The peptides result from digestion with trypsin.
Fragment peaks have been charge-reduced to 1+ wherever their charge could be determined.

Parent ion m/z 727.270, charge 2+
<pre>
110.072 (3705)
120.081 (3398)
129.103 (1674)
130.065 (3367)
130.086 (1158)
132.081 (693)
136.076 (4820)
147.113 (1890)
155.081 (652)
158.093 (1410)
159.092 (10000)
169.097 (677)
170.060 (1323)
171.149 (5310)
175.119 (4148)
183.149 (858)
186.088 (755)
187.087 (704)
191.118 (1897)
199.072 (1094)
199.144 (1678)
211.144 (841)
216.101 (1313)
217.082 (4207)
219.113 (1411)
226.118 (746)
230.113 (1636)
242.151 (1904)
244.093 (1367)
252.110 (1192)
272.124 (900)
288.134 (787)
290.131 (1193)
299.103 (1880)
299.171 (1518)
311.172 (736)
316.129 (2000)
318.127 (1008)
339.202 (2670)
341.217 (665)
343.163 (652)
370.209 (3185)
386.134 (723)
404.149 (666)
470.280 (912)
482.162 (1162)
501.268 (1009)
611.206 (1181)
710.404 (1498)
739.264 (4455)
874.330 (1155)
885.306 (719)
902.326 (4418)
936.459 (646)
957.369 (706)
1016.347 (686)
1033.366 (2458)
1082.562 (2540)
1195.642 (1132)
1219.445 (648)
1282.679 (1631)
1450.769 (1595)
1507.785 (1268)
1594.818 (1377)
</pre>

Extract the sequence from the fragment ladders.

Converting the precursor at m/z 727.270 (2+) to neutral mass gives 1452.525 Da.

b series | from N-terminus | start H+ (1.007):
b2 252.110: +251.103 = tentatively H + N, order unknown
b4 482.162: +230.052 = perhaps D + D
b5 611.206: +129.044 = E
b6 739.264: +128.058 = Q
b7 902.326: +163.062 = Y
b8 1033.366: +131.040 = M
b9 1219.445: +186.079 = W
Last b -> MH+ - H2O (whole peptide): 216.08 = tentatively D + T, or E + S, order unknown

Putting the steps together: [gap 251.103][gap 230.052]EQYMW[gap 216.08]. This is not a full sequence.

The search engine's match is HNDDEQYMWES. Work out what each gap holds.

HN weighs 251.102, for the gap of 251.103.
DD weighs 230.054, for the gap of 230.052.
ES weighs 216.075, for the gap of 216.08.
Total: 1452.525 Da calculated, 1452.525 Da from the precursor.

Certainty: 0.99
Peak assignments: 159.092 (imm. W) | 136.076 (imm. Y) | 739.264 (b6) | 902.326 (b7) | 217.082 (y2-H2O) | 110.072 (imm. H) | 1033.366 (b8) | 252.110 (b2) | 611.206 (b5) | 482.162 (b4) | 874.330 (a7) | 885.306 (b7-NH3) | 1016.347 (b8-NH3) | 1219.445 (b9)